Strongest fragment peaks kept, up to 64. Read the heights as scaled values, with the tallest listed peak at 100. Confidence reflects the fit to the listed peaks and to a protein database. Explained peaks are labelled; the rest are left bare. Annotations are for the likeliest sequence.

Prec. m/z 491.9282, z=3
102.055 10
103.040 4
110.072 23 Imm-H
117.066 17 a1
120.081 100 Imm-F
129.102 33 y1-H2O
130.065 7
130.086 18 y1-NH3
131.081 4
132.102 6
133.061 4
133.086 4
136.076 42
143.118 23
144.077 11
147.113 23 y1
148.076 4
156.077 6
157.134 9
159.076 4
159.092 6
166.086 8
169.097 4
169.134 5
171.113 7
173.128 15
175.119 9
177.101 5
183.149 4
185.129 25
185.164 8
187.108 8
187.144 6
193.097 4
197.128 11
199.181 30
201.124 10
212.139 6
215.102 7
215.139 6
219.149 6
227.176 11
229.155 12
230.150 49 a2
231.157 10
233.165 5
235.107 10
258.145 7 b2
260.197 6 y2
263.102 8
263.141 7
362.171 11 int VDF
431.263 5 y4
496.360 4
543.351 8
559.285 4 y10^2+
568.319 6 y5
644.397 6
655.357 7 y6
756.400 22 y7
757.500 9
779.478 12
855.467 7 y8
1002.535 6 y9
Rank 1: (+57.02)-SIVDFVTSHGNIK (0.65)
Neutral mass: 1472.763 Da

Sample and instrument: This sample is of Mus musculus origin. Sample conditions: strain: NOD; material: pancreatic islets. Protein digestion was performed with trypsin. What were the spectra measured on? timsTOF. Multiply charged fragments may be listed at their singly charged m/z, since the data were charge-deconvoluted.